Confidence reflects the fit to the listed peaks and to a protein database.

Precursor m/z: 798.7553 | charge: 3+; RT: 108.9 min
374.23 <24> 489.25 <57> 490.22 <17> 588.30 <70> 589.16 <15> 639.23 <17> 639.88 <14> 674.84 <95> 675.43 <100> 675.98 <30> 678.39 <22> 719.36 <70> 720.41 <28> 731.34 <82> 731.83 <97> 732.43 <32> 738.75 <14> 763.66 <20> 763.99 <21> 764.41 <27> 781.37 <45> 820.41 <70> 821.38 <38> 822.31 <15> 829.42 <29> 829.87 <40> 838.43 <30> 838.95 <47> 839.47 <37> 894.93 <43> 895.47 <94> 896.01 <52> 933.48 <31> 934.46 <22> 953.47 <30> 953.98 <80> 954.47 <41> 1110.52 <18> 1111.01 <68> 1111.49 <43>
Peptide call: (+304.21)-AEGLSGETLDALLTMVDQAR
P(correct): 90%
Competing matches: none
Elemental formula: C95[13C]7H173N25[15N]2O36S | Theoretical neutral mass: 2393.2433 Da | Precursor mass error: +0.3 ppm | Explained intensity: 59% | Bond coverage: 10 of 19 | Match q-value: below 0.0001 | Protein match: Uncharacterized protein (KY5_0027, A0A291Q0M4) | Taxon: Streptomyces formicae | Precursor neutral mass: 2393.244 Da | Stretches of unproven order: A1-L4, S5-D10, Q18-A19
Annotated peaks: y3 at 374.23, y4 at 489.25, y4 isotope at 490.22, y5 at 588.30, y5 isotope at 589.16, b10++ at 639.23, b11++ at 674.84, b4 at 675.43, y6 at 719.36, y6 isotope at 720.41, b12++ at 731.83, y7 at 820.41, y7 isotope at 821.38, b14-H2O++ at 829.42, b14++ at 838.95, b15-H2O++ at 894.93, y8 at 933.48, y8 isotope at 934.46, b16++ at 953.98, b19++ at 1111.01

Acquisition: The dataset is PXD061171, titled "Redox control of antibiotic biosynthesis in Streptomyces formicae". The sample under study is from Streptomyces formicae. Conditions of this sample: material: whole-cell biomass; medium: SFM agar; time: 5 days growth. For digestion, trypsin was used. Peptides were fragmented with CID and the spectra were recorded on Orbitrap Eclipse. MS2 resolution: low (0.5 m/z tolerance).